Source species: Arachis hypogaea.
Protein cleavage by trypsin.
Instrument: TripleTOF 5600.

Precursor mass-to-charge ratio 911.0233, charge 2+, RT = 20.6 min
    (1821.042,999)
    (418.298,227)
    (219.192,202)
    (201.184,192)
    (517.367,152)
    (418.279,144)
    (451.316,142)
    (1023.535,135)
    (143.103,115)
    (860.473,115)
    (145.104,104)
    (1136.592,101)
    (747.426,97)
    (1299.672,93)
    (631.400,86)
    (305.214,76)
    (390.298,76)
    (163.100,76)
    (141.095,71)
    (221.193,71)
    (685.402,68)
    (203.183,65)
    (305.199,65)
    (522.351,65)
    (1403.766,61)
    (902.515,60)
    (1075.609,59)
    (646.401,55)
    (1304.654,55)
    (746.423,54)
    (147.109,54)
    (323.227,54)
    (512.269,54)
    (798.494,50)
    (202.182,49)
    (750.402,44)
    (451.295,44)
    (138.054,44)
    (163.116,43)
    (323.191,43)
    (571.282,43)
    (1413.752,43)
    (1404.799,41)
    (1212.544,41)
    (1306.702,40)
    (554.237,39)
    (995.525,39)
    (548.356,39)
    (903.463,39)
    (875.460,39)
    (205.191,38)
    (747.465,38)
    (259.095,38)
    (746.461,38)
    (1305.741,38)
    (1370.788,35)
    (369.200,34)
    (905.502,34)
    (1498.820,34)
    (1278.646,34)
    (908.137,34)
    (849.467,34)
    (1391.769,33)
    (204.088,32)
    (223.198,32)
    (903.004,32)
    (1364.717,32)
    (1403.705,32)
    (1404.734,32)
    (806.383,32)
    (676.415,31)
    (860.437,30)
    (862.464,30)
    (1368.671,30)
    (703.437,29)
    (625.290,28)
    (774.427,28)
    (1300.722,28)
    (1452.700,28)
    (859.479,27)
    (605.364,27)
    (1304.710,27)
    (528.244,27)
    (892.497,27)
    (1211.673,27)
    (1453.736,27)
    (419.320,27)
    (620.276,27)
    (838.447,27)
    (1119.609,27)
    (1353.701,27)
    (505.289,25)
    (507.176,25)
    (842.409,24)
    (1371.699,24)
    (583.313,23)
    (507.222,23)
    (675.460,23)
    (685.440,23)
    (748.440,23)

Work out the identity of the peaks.
a1 at 390.298; b1 at 418.298; y1 at 451.316; internal-NDNY at 507.176; b2 at 517.367; y2 at 522.351; b3 at 631.400; y3 at 685.402; b4 at 746.423; y4 at 798.494; b5 at 860.473; prec-NH3++ at 902.515; b6 at 1023.535; y6 at 1075.609; b7-NH3 at 1119.609; b8 at 1299.672; y8 at 1304.654; b9-NH3 at 1353.701; y9 at 1403.766

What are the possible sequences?
#1 (itraq8)-IVNDNYLYAK(itraq8) (99%)

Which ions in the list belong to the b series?
b1, b2, b3, b4, b5, b6 and b8.

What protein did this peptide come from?
Nucleolar protein 56 (Ahy_B05g075329, A0A444Z111), residues 224 to 233 (other genes whose proteins hold it: 2).

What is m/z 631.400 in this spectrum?
m/z 631.400 is assigned as b3, that is, the first 3 residues (IVN), charge 1+.

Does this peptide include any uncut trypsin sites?
No missed cleavages.